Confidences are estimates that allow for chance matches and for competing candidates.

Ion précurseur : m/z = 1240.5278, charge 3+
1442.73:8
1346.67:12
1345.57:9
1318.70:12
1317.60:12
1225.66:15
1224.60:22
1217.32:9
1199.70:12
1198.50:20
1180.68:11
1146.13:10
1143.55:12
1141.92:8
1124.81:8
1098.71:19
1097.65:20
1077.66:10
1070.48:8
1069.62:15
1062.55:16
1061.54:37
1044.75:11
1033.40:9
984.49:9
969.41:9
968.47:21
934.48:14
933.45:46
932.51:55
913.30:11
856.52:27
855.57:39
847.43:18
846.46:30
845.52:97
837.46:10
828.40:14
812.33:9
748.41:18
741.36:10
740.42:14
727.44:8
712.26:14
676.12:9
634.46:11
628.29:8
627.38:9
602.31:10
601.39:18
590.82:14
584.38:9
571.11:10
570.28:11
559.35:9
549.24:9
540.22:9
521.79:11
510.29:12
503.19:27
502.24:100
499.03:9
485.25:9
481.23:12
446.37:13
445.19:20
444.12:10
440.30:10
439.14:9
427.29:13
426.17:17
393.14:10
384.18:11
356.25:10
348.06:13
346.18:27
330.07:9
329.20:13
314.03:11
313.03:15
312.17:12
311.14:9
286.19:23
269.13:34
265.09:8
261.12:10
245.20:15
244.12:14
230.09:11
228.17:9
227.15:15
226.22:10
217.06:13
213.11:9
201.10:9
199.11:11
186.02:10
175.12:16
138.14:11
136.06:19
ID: ERPPFIDLETFNAGS[Phospho]DAGSDS[Phospho]EYESPFVGVGNR
Confidence: low
Alternative assignments: ERPPFIDLETFNAGS[Phospho]DAGS[Phospho]DSEYESPFVGVGNR [very low]; ERPPFIDLETFNAGSDAGS[Phospho]DS[Phospho]EYESPFVGVGNR [very low]; ERPPFIDLET[Phospho]FNAGSDAGSDS[Phospho]EYESPFVGVGNR [very low]
From protein: Zinc transporter ZIP3 (Slc39a3, Q99K24)
Position in protein: 111-143
Organism: Mus musculus
Measured neutral mass: 3718.562 Da
Ions assigned under the best match: y1 +R (175.12), y3 +GN (346.18), y4 +V (445.19), y5 +G (502.24), y6 +V (601.39), y7 +F (748.41), y8 +P (845.52), y9 +S (932.51), y10 +E (1061.54), y11 +Y (1224.60), b2 +ER (286.19), b5 +PPF (627.38), b6 +I (740.42), b7 +D (855.57), b8 +L (968.47), b9 +E (1097.65), b9 2+ (549.24), y3-NH3 (329.20), y8-NH3 (828.40), b2-NH3 (269.13), b7-H2O (837.46), b12-NH3 (1442.73), y5-NH3 or b8 2+ (485.25), b24-H3PO4 2+ or b11 (1345.57), Y immonium (136.06), y5 isotope (503.19), y8 isotope (846.46), b7 isotope (856.52), b8 isotope (969.41), y10 isotope (1062.55), y11 isotope (1225.66)

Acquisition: Taxon: Mus musculus. Note that the instrument was Orbitrap Fusion Lumos. Fragment masses are of low resolution, good to about 0.5 m/z.